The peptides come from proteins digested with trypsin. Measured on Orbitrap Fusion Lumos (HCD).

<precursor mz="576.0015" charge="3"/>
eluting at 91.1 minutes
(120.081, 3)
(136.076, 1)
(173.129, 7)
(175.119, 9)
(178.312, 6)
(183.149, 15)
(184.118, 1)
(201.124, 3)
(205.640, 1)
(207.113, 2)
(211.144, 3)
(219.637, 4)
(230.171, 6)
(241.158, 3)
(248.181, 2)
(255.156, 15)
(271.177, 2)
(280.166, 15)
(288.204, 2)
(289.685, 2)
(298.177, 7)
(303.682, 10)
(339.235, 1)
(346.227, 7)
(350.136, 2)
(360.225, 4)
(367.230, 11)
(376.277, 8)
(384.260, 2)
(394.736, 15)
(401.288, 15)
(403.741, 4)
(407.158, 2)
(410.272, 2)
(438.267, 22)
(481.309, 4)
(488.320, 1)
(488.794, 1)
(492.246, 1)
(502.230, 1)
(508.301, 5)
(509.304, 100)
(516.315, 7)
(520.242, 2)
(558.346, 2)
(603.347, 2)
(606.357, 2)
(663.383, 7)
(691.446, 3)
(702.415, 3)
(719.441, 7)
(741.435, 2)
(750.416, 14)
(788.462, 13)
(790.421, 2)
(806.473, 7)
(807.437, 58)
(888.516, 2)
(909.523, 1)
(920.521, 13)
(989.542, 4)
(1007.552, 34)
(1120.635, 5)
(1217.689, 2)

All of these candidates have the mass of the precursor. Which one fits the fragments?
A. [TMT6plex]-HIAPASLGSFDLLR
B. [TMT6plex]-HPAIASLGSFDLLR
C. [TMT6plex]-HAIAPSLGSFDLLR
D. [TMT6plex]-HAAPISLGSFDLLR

D
Ion matches (b and y): 16 for A, 16 for B, 18 for C and 24 for D.

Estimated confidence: secure
Peak assignments: 120.081 -> imm(F) | 173.129 -> IS-CO internal | 175.119 -> y1 | 183.149 -> PI-CO internal | 184.118 -> b1 2+ | 201.124 -> IS internal | 211.144 -> PI internal | 219.637 -> b2 2+ | 230.171 -> intact tag | 255.156 -> b3 2+ | 271.177 -> y2-NH3 | 280.166 -> PIS-H2O internal | 288.204 -> y2 | 298.177 -> PIS internal | 303.682 -> b4 2+ | 339.235 -> a1 | 350.136 -> SFD internal | 360.225 -> b5 2+ | 367.230 -> b1 | 384.260 -> y3-NH3 | 394.736 -> b6-H2O 2+ | 401.288 -> y3 | 403.741 -> b6 2+ | 407.158 -> GSFD internal | 410.272 -> a2 | 438.267 -> b2 | 481.309 -> a3 | 488.794 -> b8 2+ | 509.304 -> b3 | 516.315 -> y4 | 606.357 -> b4 | 663.383 -> y5 | 691.446 -> a5 | 719.441 -> b5 | 750.416 -> y6 | 788.462 -> b6-H2O | 806.473 -> b6 | 807.437 -> y7 | 920.521 -> y8 | 989.542 -> y9-H2O | 1007.552 -> y9 | 1120.635 -> y10 | 1217.689 -> y11
Looks chimeric with: [TMT6plex]-VPTVDVSVVDLTVR/3 at m/z 576.67, with 488.320 -> y4 | 603.347 -> y5 | 702.415 -> y6 | 741.435 -> b5 | 888.516 -> y8